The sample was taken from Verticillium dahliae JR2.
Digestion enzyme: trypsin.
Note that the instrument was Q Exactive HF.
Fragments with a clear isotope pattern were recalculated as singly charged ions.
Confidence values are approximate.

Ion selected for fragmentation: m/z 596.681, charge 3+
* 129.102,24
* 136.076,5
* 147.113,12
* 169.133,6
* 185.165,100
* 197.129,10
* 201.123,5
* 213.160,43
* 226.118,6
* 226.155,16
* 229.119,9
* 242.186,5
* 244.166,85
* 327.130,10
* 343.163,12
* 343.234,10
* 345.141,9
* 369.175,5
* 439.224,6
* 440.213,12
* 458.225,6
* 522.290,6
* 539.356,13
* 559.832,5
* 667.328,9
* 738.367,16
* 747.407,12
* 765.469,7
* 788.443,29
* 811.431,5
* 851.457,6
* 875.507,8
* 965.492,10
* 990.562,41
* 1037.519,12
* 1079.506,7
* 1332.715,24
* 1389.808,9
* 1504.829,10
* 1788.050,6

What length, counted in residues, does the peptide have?
Residues: 17.

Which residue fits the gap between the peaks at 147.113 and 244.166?
The residue matching the gap of 97.053 is proline (P), residue mass 97.053.

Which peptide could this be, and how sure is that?
LVADGTIKPQPEPVVPK
Confidence in the match: confident

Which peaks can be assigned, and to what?
129.102 y(1)-H2O | 147.113 y(1) | 169.133 int. PV-CO | 185.165 a(2) | 197.129 int. PV | 213.160 b(2) | 226.118 int. PQ | 226.155 y(2)-H2O | 242.186 int. IK | 244.166 y(2) | 343.163 int. VADG | 343.234 y(3) | 345.141 int. ADGT | 522.290 int. PEPVV | 539.356 y(5) | 559.832 y(10)^2 | 788.443 y(15)^2 | 875.507 y(8)-H2O | 990.562 y(9) | 1389.808 y(13) | 1504.829 y(14)

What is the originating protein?
ATP citrate synthase (BJF96_g365, A0A2J8D2Y1), residues 346 to 362.

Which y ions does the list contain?
y1, y2, y3, y5, y9, y10, y13, y14 and y15.

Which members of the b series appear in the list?
b2.

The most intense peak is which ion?
m/z 185.165 = a(2); the first 2 residues (LV), charge 1+, minus CO.